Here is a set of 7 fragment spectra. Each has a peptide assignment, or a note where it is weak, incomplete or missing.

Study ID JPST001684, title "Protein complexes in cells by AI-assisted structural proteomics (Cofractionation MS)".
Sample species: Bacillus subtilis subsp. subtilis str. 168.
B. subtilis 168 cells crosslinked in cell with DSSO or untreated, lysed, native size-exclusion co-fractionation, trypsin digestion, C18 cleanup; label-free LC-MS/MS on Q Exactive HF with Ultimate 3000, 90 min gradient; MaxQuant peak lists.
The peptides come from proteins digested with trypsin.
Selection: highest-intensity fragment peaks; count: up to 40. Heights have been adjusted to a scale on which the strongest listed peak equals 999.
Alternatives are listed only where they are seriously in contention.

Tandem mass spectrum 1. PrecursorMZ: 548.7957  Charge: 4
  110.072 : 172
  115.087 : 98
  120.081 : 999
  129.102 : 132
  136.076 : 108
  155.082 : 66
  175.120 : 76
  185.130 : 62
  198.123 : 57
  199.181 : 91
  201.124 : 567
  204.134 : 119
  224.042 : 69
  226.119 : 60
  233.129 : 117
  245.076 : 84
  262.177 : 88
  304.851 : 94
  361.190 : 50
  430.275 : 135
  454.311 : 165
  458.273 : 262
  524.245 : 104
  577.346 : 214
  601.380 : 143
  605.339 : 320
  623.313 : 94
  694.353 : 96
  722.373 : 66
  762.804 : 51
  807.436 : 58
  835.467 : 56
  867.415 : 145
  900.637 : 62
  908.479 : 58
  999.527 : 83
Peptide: unassigned

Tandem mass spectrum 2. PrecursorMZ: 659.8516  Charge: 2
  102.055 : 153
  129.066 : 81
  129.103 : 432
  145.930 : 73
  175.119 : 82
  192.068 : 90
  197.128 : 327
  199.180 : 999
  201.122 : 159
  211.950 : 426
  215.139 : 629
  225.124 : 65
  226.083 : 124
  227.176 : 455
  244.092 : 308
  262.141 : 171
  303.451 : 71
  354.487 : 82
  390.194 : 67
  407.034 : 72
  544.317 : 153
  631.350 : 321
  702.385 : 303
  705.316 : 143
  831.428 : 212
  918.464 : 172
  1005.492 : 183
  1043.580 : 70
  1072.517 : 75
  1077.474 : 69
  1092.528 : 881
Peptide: LLSSSEASANLAR (99%)
Annotated peaks:
  102.055 : 153 immonium E
  129.066 : 81 none
  129.103 : 432 none
  145.930 : 73 none
  175.119 : 82 y1
  192.068 : 90 none
  197.128 : 327 none
  199.180 : 999 a2
  201.122 : 159 int. LS
  211.950 : 426 none
  215.139 : 629 none
  225.124 : 65 none
  226.083 : 124 none
  227.176 : 455 b2
  244.092 : 308 none
  262.141 : 171 none
  303.451 : 71 none
  354.487 : 82 none
  390.194 : 67 none
  407.034 : 72 none
  544.317 : 153 y5
  631.350 : 321 y6
  702.385 : 303 y7
  705.316 : 143 none
  831.428 : 212 y8
  918.464 : 172 y9
  1005.492 : 183 y10
  1043.580 : 70 none
  1072.517 : 75 none
  1077.474 : 69 none
  1092.528 : 881 y11

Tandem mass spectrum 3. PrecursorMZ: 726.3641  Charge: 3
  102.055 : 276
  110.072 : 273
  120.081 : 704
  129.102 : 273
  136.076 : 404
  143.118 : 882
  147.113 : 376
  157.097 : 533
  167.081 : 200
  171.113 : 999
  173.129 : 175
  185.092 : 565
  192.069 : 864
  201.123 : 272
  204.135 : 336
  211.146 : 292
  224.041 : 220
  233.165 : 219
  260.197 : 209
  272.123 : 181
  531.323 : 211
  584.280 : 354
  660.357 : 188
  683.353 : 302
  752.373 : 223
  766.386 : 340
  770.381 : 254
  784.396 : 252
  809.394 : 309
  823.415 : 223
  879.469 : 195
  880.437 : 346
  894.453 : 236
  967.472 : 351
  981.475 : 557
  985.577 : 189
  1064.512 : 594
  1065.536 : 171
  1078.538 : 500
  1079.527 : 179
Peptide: FLGHEVSIESPSAYEE[Methyl]QLK (45%); FLGHEVSIESPSAYE[Methyl]EQLK (40%)
The doubt is over which residue is modified.
Annotated peaks for the first candidate:
  102.055 : 276 immonium E
  110.072 : 273 immonium H
  120.081 : 704 immonium F
  129.102 : 273 y1-H2O
  136.076 : 404 immonium Y
  143.118 : 882 none
  147.113 : 376 y1
  157.097 : 533 none
  167.081 : 200 none
  171.113 : 999 none
  173.129 : 175 none
  185.092 : 565 none
  192.069 : 864 none
  201.123 : 272 none
  204.135 : 336 none
  211.146 : 292 none
  224.041 : 220 none
  233.165 : 219 a2
  260.197 : 209 y2
  272.123 : 181 int. SPS
  531.323 : 211 none
  584.280 : 354 b5
  660.357 : 188 y5
  683.353 : 302 b6
  752.373 : 223 b7-H2O
  766.386 : 340 none
  770.381 : 254 b7
  784.396 : 252 none
  809.394 : 309 none
  823.415 : 223 y6
  879.469 : 195 none
  880.437 : 346 none
  894.453 : 236 y7
  967.472 : 351 none
  981.475 : 557 y8
  985.577 : 189 none
  1064.512 : 594 none
  1065.536 : 171 none
  1078.538 : 500 y9
  1079.527 : 179 none

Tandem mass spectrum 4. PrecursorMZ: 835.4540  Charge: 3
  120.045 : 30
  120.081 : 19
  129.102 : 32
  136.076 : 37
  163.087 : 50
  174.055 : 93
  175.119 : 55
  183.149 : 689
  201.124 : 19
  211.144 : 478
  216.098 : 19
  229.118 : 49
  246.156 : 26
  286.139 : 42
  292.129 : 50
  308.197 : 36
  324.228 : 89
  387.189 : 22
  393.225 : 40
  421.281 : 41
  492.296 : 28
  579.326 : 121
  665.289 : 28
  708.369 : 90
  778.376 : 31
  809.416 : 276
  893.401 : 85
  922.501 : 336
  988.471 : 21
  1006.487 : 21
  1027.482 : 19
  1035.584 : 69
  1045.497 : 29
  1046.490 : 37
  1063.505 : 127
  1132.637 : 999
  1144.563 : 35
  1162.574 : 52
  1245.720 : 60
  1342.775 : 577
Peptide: W[Trp->Kynurenin]TSQSALDLGVPLPIITESVFAR (90%)
Annotated peaks:
  120.045 : 30 none
  120.081 : 19 immonium F
  129.102 : 32 none
  136.076 : 37 none
  163.087 : 50 a1
  174.055 : 93 none
  175.119 : 55 y1
  183.149 : 689 int. PL-CO
  201.124 : 19 int. LD-CO
  211.144 : 478 int. PL
  216.098 : 19 int. SQ
  229.118 : 49 int. LD
  246.156 : 26 y2
  286.139 : 42 int. DLG
  292.129 : 50 b2
  308.197 : 36 int. PLP
  324.228 : 89 int. LPI
  387.189 : 22 int. SALD
  393.225 : 40 y3
  421.281 : 41 int. PLPI
  492.296 : 28 y4
  579.326 : 121 y5
  665.289 : 28 b6
  708.369 : 90 y6
  778.376 : 31 b7
  809.416 : 276 y7
  893.401 : 85 b8
  922.501 : 336 y8
  988.471 : 21 b9-H2O
  1006.487 : 21 b9
  1027.482 : 19 none
  1035.584 : 69 y9
  1045.497 : 29 b10-H2O
  1046.490 : 37 none
  1063.505 : 127 b10
  1132.637 : 999 y10
  1144.563 : 35 b11-H2O
  1162.574 : 52 b11
  1245.720 : 60 y11
  1342.775 : 577 y12

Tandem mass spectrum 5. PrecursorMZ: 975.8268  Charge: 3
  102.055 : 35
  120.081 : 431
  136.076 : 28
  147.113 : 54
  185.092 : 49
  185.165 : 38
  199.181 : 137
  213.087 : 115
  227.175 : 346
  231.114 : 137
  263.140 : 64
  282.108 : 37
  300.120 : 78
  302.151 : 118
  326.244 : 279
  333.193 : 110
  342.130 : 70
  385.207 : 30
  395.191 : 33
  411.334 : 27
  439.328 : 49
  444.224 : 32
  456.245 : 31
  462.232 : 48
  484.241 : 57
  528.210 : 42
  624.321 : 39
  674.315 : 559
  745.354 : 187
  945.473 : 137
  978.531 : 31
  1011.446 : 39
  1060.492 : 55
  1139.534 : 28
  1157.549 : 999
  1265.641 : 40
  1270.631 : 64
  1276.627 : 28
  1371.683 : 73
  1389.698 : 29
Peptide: LLVINN[Deamidated]FYGTEAAFTLPDSLAPDEWK (50%); LLVIN[Deamidated]NFYGTEAAFTLPDSLAPDEWK (45%)
The doubt is over which residue is modified.
Annotated peaks for the first candidate:
  102.055 : 35 immonium E
  120.081 : 431 immonium F
  136.076 : 28 immonium Y
  147.113 : 54 y1
  185.092 : 49 int. PD-CO
  185.165 : 38 none
  199.181 : 137 a2
  213.087 : 115 int. PD
  227.175 : 346 b2
  231.114 : 137 none
  263.140 : 64 none
  282.108 : 37 int. PDS-H2O
  300.120 : 78 int. PDS
  302.151 : 118 none
  326.244 : 279 b3
  333.193 : 110 y2
  342.130 : 70 int. PDE
  385.207 : 30 none
  395.191 : 33 none
  411.334 : 27 a4
  439.328 : 49 b4
  444.224 : 32 y3-H2O
  456.245 : 31 none
  462.232 : 48 y3
  484.241 : 57 int. PDSLA
  528.210 : 42 int. PDEW
  624.321 : 39 none
  674.315 : 559 y5
  745.354 : 187 y6
  945.473 : 137 y8
  978.531 : 31 b8
  1011.446 : 39 none
  1060.492 : 55 y9
  1139.534 : 28 y10-H2O
  1157.549 : 999 y10
  1265.641 : 40 b11
  1270.631 : 64 y11
  1276.627 : 28 none
  1371.683 : 73 y12
  1389.698 : 29 b13-H2O

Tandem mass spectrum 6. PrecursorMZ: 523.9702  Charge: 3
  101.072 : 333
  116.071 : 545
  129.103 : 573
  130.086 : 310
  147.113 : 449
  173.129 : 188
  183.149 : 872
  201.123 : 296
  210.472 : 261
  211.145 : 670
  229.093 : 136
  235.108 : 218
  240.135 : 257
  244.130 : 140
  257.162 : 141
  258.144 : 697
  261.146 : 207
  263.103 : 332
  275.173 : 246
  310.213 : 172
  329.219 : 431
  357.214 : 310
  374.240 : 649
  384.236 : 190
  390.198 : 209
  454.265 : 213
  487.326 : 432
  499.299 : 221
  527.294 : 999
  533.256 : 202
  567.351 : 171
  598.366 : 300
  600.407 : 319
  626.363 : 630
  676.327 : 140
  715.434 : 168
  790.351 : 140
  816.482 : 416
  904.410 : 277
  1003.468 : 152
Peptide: IRNE[Methyl]VQTDLIGGIK (75%); IR[Methyl]NEVQTDLIGGIK (15%)
The doubt is over which residue is modified.
Annotated peaks for the first candidate:
  101.072 : 333 immonium Q
  116.071 : 545 none
  129.103 : 573 y1-H2O
  130.086 : 310 y1-NH3
  147.113 : 449 y1
  173.129 : 188 none
  183.149 : 872 none
  201.123 : 296 none
  210.472 : 261 none
  211.145 : 670 none
  229.093 : 136 none
  235.108 : 218 none
  240.135 : 257 none
  244.130 : 140 none
  257.162 : 141 none
  258.144 : 697 none
  261.146 : 207 none
  263.103 : 332 none
  275.173 : 246 none
  310.213 : 172 none
  329.219 : 431 none
  357.214 : 310 y4-NH3
  374.240 : 649 y4
  384.236 : 190 b3
  390.198 : 209 none
  454.265 : 213 none
  487.326 : 432 y5
  499.299 : 221 a4
  527.294 : 999 b4
  533.256 : 202 none
  567.351 : 171 none
  598.366 : 300 a5
  600.407 : 319 y6
  626.363 : 630 b5
  676.327 : 140 none
  715.434 : 168 y7
  790.351 : 140 none
  816.482 : 416 y8
  904.410 : 277 none
  1003.468 : 152 none

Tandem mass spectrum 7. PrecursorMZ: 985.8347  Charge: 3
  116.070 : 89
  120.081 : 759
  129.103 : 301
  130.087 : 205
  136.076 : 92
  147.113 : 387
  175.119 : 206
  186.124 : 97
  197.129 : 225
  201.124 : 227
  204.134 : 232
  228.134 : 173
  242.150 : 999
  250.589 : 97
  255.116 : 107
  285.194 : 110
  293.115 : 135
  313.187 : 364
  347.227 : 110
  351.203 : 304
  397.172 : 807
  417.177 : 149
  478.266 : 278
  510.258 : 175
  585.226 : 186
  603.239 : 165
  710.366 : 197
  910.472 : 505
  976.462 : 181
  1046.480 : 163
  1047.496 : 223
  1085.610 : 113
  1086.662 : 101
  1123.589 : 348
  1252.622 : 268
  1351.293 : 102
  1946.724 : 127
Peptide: GAIAPGFDADLLFVSDLENVTVTMTMVK as its M+1 isotope (90%)
Annotated peaks:
  116.070 : 89 none
  120.081 : 759 immonium F
  129.103 : 301 y1-H2O
  130.087 : 205 y1-NH3
  136.076 : 92 none
  147.113 : 387 y1
  175.119 : 206 none
  186.124 : 97 none
  197.129 : 225 none
  201.124 : 227 int. VT
  204.134 : 232 none
  228.134 : 173 none
  242.150 : 999 b3
  250.589 : 97 none
  255.116 : 107 none
  285.194 : 110 a4
  293.115 : 135 none
  313.187 : 364 b4
  347.227 : 110 none
  351.203 : 304 none
  397.172 : 807 none
  417.177 : 149 int. PGFD
  478.266 : 278 y4
  510.258 : 175 none
  585.226 : 186 none
  603.239 : 165 int. PGFDAD
  710.366 : 197 y6
  910.472 : 505 y8
  976.462 : 181 none
  1046.480 : 163 none
  1047.496 : 223 none
  1085.610 : 113 none
  1086.662 : 101 none
  1123.589 : 348 y10
  1252.622 : 268 y11
  1351.293 : 102 none
  1946.724 : 127 none